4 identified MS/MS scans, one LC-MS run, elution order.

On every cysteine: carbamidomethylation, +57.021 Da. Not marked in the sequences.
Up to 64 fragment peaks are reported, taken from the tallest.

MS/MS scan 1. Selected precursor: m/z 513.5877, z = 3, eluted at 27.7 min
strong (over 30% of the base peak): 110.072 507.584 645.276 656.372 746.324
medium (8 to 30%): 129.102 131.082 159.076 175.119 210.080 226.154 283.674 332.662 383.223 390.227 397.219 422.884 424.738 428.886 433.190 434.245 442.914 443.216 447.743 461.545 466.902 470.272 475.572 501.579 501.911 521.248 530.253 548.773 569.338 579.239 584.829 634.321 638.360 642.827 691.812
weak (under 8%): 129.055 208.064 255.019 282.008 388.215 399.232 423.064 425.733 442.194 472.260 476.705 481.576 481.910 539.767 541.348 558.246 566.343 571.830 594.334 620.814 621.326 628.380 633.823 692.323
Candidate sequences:
1) RLEAVSHTSDMHR (99%)
Fragment assignments: {"110.072": "immonium H", "175.119": "y1", "388.215": "b7-H2O++", "397.219": "b7++", "399.232": "b3", "433.190": "y7-H2O++", "442.194": "y7++", "443.216": "y3", "447.743": "b8++", "470.272": "b4", "476.705": "y8-H2O++", "507.584": "precursor-H2O+++", "539.767": "b10-H2O++", "541.348": "a5", "548.773": "b10++", "558.246": "y4", "569.338": "b5", "628.380": "a6", "638.360": "b6-H2O", "645.276": "y5", "656.372": "b6", "746.324": "y6"}

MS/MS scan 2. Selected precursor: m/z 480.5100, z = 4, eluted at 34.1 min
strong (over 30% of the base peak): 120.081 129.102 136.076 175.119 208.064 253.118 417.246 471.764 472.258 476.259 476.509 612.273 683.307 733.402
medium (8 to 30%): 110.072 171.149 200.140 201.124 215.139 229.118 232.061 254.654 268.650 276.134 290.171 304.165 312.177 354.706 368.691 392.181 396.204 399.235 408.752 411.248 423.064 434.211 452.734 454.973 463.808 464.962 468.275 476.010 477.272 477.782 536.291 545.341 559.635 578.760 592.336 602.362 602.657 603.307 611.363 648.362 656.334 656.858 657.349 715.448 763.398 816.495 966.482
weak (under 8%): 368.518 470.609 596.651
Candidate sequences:
1) (+43.01)-VQKHAEMVHTGLKLER (99%)
Fragment assignments: {"110.072": "immonium H", "175.119": "y1", "268.650": "b4++", "304.165": "y2", "368.518": "b9+++", "368.691": "b6++", "399.235": "b3", "408.752": "y7++", "417.246": "y3", "434.211": "b7++", "468.275": "y8-H2O++", "476.010": "precursor-H2O++++", "476.259": "precursor-NH3++++", "476.509": "precursor-NH3++++ isotope", "536.291": "b4", "545.341": "y4", "592.336": "y10++", "656.858": "y11++", "715.448": "y6", "816.495": "y7", "966.482": "b8"}

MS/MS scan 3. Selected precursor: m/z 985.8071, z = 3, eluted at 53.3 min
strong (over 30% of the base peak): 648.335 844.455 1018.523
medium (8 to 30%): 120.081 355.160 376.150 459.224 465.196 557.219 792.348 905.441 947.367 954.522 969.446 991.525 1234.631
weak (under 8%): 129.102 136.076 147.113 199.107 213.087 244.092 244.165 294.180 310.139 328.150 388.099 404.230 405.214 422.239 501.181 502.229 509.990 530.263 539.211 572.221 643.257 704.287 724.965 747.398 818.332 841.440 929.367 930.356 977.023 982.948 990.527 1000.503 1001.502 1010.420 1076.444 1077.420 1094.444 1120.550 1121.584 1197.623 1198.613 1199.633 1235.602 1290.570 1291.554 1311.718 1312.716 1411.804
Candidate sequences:
1) KSSEM(+15.99)NVLIPTEGGDFNEFPVPEQFK (90%)
Fragment assignments: {"120.081": "immonium F", "129.102": "y1-H2O", "147.113": "y1", "199.107": "b2-NH3", "244.092": "int NE", "294.180": "y2", "310.139": "int PTE-H2O", "328.150": "int PTE", "355.160": "int PEQ", "404.230": "y3-H2O", "405.214": "y3-NH3", "422.239": "y3", "502.229": "int PEQF", "557.219": "int PTEGGD", "648.335": "y5", "747.398": "y6", "792.348": "b7", "841.440": "b8-CH4SO", "844.455": "y7", "905.441": "b8", "954.522": "b9-CH4SO", "969.446": "y17++", "982.948": "b18++", "990.527": "a9", "991.525": "y8", "1000.503": "b9-H2O", "1001.502": "b9-NH3", "1018.523": "b9", "1198.613": "b11-H2O"}

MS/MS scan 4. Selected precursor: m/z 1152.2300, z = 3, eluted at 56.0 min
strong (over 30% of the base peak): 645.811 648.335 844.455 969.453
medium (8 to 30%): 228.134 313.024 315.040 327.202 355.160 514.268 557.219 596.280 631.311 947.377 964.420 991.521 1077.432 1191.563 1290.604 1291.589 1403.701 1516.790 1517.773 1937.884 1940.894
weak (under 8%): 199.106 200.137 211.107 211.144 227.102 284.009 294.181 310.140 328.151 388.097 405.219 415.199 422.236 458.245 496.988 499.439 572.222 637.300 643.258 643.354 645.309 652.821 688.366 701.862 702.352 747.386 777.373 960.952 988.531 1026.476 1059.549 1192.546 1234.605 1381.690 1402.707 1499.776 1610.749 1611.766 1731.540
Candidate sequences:
1) EIVSAKSSEM(+15.99)NVLIPTEGGDFNEFPVPEQFK (90%)
Fragment assignments: {"199.106": "int PT", "200.137": "int AK", "211.144": "int IP", "227.102": "int PE", "294.181": "y2", "310.140": "int PTE-H2O", "327.202": "int NVL", "328.151": "int PTE", "355.160": "int PEQ", "405.219": "y3-NH3", "422.236": "y3", "557.219": "int PTEGGD", "631.311": "y5-NH3", "637.300": "b12-H2O++", "648.335": "y5", "777.373": "y13++", "844.455": "y7", "960.952": "y17-NH3++", "969.453": "y17++", "991.521": "y8", "1192.546": "b11", "1234.605": "y10", "1381.690": "y11", "1499.776": "b14-H2O", "1517.773": "b14", "1610.749": "y14", "1937.884": "y17"}

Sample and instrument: Material from Homo sapiens was analysed. The experiment used HCD for fragmentation.